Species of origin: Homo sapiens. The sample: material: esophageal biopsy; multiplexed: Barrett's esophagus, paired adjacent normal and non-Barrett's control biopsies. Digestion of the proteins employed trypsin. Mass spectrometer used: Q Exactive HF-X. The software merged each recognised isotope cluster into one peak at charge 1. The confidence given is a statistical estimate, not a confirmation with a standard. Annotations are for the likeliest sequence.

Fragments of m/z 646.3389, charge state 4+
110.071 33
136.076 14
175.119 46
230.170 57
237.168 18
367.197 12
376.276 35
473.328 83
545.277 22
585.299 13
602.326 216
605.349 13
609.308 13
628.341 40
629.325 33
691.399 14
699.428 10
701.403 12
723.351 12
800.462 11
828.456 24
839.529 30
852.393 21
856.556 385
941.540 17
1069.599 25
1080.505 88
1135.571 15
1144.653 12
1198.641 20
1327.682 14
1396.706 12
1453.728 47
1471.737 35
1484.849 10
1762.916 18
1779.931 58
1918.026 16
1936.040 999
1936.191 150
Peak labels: y1 = 376.28, y2 = 473.33, y2^2 = 237.17, b4 = 691.40, b5 = 828.46, b6 = 941.54, b7 = 1069.60, b8 = 1198.64, b9 = 1327.68, b11 = 1471.74, b10-18 = 1396.71, b11-18 = 1453.73, a5 = 800.46, imm H = 110.07, imm Y = 136.08, tag ion = 230.17
Best candidate: (+229.16)-LYQGHLQEESGPPPESMPK(+229.16) (confidence 99%)
Formula: C109[13C]8H182N26[15N]2O35S; Calculated mass: 2581.3252 Da; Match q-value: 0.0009; Organism: Homo sapiens; Precursor neutral mass: 2581.326 Da; Residues whose order the peaks leave open: L1-G4, S10-G11, P12-M17